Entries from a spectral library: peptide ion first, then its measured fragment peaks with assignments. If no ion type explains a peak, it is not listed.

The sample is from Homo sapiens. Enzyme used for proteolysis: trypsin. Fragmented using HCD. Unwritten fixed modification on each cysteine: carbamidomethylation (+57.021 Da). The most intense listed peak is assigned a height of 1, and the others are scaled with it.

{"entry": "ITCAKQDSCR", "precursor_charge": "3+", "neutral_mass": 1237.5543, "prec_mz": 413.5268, "MZ": [101.072, 133.043, 175.119, 187.144, 215.139, 397.185, 422.181, 432.700, 504.204, 512.718, 537.209, 554.236, 563.243, 665.269, 793.358, 864.398], "abundance": [0.048, 0.073, 0.188, 0.260, 0.084, 0.078, 0.328, 0.099, 0.053, 0.538, 0.288, 0.077, 1.000, 0.501, 0.261, 0.314], "ann": ["immonium Q", "immonium C(cam)", "y1", "a2", "b2", "y6++", "y3", "y7++", "y8-NH3++", "y8++", "y4", "y9-H2O++", "y9++", "y5", "y6", "y7"]}
Estimated probability: 99%

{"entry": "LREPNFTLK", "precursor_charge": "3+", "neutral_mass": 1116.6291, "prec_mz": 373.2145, "MZ": [112.087, 120.080, 129.102, 130.086, 147.112, 187.143, 212.101, 215.138, 242.184, 253.164, 260.195, 270.191, 286.150, 361.241, 371.237, 381.221, 382.208, 383.201, 399.232, 490.298, 496.283, 508.305, 592.319, 593.304, 605.325, 610.328, 622.354], "abundance": [0.025, 1.000, 0.703, 0.562, 0.685, 0.197, 0.030, 0.072, 0.118, 0.450, 0.325, 0.354, 0.035, 0.303, 0.249, 0.025, 0.023, 0.078, 0.371, 0.074, 0.120, 0.154, 0.033, 0.064, 0.034, 0.235, 0.024], "ann": ["immonium R-NH3", "immonium F", "y1-H2O", "y1-NH3", "y1", "TL-CO internal", "PN internal", "TL internal", "y2-H2O", "b2-NH3", "y2", "b2", "RE internal", "y3", "a3", "b3-H2O", "b3-NH3", "REP internal", "b3", "y4-H2O", "b4", "y4", "b5-H2O", "b5-NH3", "y5-NH3", "b5", "y5"]}
Estimated probability: 99%

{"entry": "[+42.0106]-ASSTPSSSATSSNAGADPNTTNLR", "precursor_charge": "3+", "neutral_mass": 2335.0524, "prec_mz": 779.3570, "MZ": [114.055, 129.065, 175.119, 185.092, 200.103, 201.086, 212.101, 270.108, 341.143, 371.156, 402.246, 408.223, 531.242, 718.381, 798.410, 815.434, 930.471, 965.945, 974.448, 1001.505, 1058.518, 1129.556, 1417.679], "abundance": [0.099, 0.024, 0.040, 0.027, 0.028, 0.095, 0.023, 0.302, 0.026, 0.436, 0.033, 0.114, 0.030, 0.044, 0.040, 1.000, 0.198, 0.042, 0.197, 0.108, 0.441, 0.140, 0.052], "ann": ["b1", "AG internal", "y1", "PS internal", "AGA internal", "b2", "PN internal", "b3-H2O", "GADP internal", "b4-H2O", "y3", "y7++", "PSSSAT internal", "y6", "y7-NH3", "y7", "y8", "y20-NH3++", "y20++", "y9", "y10", "y11", "y14"]}
Estimated probability: 99%